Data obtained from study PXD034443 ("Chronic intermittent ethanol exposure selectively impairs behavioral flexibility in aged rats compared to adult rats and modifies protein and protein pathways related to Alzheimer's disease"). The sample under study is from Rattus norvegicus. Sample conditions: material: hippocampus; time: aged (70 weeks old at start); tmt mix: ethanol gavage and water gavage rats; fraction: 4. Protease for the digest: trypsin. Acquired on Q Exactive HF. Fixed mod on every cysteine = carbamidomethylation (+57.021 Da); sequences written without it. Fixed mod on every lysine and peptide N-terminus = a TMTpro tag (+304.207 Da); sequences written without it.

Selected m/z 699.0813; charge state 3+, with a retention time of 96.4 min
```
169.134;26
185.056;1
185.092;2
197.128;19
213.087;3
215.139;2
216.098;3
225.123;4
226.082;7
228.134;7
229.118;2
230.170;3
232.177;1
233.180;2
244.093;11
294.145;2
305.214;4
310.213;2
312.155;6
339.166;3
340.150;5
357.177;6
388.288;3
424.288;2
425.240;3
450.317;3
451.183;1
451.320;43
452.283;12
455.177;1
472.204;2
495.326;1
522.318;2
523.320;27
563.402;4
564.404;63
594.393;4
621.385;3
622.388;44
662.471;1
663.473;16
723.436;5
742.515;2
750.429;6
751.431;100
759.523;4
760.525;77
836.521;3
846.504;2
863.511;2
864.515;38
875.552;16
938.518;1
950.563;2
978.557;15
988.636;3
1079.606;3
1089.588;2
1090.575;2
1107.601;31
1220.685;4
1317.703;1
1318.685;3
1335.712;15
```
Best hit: FAVELNELDPVLK (99%)
Modifications: only the fixed ones
Molecular formula: C85[13C]14H161N17[15N]4O27
Theoretical neutral mass: 2094.2222 Da
Mass error: -0.1 ppm
From protein: Oxysterol-binding protein (Osbpl6, A6HMH4)
Organism: Rattus norvegicus
Fragment annotation: 751.43: b4, 760.53: y4, 564.40: y2, 622.39: b3, 451.32: y1, 864.52: b5, 1107.60: b7, 523.32: b2, 169.13: PV-28 internal, 197.13: PV internal, 875.55: y5, 663.47: y3, 978.56: b6, 1335.71: b9, 452.28: b1, 244.09: NE internal, 228.13: LN internal, 226.08: NE-18 internal, 312.16: DPV internal, 357.18: ELN internal, 723.44: a4, 305.21: cleaved tag, 594.39: a3, 1220.69: b8, 1318.69: b9-17, 836.52: a5, 425.24: LDPV internal, 213.09: DP internal, 339.17: ELN-18 internal, 216.10: NE-28 internal, 1079.61: a7, 988.64: y6, 1089.59: b7-18, 846.50: b5-18, 424.29: a1, 472.20: NELD internal, 229.12: VE internal, 185.09: DP-28 internal, 1090.58: b7-17, 742.52: y4-18, 950.56: a6, 310.21: PVL internal, 495.33: a2, 1317.70: b9-18